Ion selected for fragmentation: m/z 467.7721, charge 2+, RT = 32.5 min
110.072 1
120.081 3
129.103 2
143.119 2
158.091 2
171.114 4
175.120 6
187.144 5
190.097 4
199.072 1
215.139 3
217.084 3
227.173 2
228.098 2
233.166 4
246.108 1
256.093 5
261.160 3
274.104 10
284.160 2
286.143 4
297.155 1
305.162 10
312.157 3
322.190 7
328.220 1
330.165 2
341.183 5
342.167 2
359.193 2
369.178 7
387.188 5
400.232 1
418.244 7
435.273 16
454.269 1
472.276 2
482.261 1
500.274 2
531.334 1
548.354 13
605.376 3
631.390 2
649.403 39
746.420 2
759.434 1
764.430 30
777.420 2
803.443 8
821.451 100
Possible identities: {"IGDTILFR": "99%"}
Modifications: none
Elemental formula: C43H71N11O12
Monoisotopic mass: 933.5284 Da
Mass error: +1.4 ppm
Explained intensity: 91%
Cleavages seen: 7 of 7
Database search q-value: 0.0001
Peak labels:
175.120	y1+
322.190	y2+
435.273	y3+
548.354	y4+
649.403	y5+
764.430	y6+
821.451	y7+
171.114	b2+
286.143	b3+
387.188	b4+
500.274	b5+
158.091	y1-NH3+
305.162	y2-NH3+
418.244	y3-NH3+
531.334	y4-NH3+
631.390	y5-H2O+
746.420	y6-H2O+
803.443	y7-H2O+
369.178	b4-H2O+
482.261	b5-H2O+
143.119	a2+
359.193	a4+
472.276	a5+
187.144	internal TI-CO
199.072	internal DT-H2O
215.139	internal TI
217.084	internal DT
233.166	internal LF-CO
256.093	internal GDT-H2O
261.160	internal LF
274.104	internal GDT
312.157	internal DTI-H2O
330.165	internal DTI
120.081	imm F

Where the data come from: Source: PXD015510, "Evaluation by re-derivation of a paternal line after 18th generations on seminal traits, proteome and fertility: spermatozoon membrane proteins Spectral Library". The sample under study is from Oryctolagus cuniculus cuniculus. The sample: strain: paternal line R; material: spermatozoa. The protein sample was treated with trypsin for digestion. Run on TripleTOF 5600.